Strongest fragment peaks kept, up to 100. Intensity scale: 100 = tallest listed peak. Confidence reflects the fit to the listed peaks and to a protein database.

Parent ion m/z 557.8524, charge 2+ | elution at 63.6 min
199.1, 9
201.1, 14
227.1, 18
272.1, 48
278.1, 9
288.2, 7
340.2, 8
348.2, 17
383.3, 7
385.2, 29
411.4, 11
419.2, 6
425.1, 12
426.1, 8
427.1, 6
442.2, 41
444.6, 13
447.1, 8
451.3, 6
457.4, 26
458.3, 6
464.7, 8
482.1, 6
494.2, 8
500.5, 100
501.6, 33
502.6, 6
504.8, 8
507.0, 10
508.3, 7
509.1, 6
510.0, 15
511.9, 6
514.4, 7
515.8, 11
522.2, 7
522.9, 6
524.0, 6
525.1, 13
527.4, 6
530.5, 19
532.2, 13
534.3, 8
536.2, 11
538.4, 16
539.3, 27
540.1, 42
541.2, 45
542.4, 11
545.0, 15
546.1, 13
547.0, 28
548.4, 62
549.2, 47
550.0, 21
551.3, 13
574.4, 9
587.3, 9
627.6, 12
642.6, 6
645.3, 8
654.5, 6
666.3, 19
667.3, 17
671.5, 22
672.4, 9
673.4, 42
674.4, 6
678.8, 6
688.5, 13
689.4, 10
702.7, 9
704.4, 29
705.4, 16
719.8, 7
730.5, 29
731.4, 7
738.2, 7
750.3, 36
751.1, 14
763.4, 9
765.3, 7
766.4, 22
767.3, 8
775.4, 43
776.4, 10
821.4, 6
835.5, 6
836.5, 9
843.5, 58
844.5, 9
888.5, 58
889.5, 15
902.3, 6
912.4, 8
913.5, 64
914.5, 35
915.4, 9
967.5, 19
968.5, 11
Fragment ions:
- 272.1: y2+ +PR
- 385.2: y3+ +I
- 442.2: y4+ +G
- 541.2: y5+ +V
- 704.4: y6+ +Y
- 775.4: y7+ +A
- 888.5: y8+ +L
- 227.1: b2+ +IL
- 340.2: b3+ +L
- 411.4: b4+ +A
- 574.4: b5+ +Y
- 673.4: b6+ +V
- 730.5: b7+ +G
- 843.5: b8+ +I
- 199.1: a2+
- 383.3: a4+
- 674.4: b6+ M+1
- 705.4: y6+ M+1
- 731.4: b7+ M+1
- 776.4: y7+ M+1
- 844.5: b8+ M+1
- 889.5: y8+ M+1
Likeliest peptide: ILLAYVGIPR
Confidence: secure, 99%
PTMs: none | Calculated mass: 1113.6910 Da | Error: -0.7 ppm | Backbone bonds with an ion: 7 of 9 | Precursor neutral mass: 1113.690 Da | Order taken from the database: P9-R10

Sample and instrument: Proteolytic enzyme: trypsin. These are CID spectra. Expect fragment mass errors of up to 0.5 m/z.